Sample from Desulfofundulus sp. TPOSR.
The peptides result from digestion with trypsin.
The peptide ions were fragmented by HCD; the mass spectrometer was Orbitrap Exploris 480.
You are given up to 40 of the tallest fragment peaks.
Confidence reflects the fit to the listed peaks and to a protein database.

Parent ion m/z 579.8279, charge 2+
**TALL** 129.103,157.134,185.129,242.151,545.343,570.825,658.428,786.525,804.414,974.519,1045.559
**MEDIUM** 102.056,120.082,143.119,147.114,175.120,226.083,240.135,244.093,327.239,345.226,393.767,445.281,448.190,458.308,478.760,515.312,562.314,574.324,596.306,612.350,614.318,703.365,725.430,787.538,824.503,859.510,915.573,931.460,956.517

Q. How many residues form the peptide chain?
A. It has 11 residues.

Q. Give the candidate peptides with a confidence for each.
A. IAGLTEEAQVK - 99%

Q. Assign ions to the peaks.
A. 147.114 y1, 445.281 y4, 574.324 y5, 703.365 y6, 804.414 y7, 974.519 y9, 1045.559 y10, 185.129 b2, 242.151 b3, 129.103 y1-H2O, 956.517 y9-H2O, 478.760 y9-H2O²⁺, 157.134 a2, 570.825 p-H2O²⁺, 102.056 imm(E)

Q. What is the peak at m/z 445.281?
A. m/z 445.281 is labelled y4, which refers to the last 4 residues (AQVK), charge 1+.

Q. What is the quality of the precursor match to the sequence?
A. Taking 579.8219 as the calculated m/z, the error equals +10.4 ppm.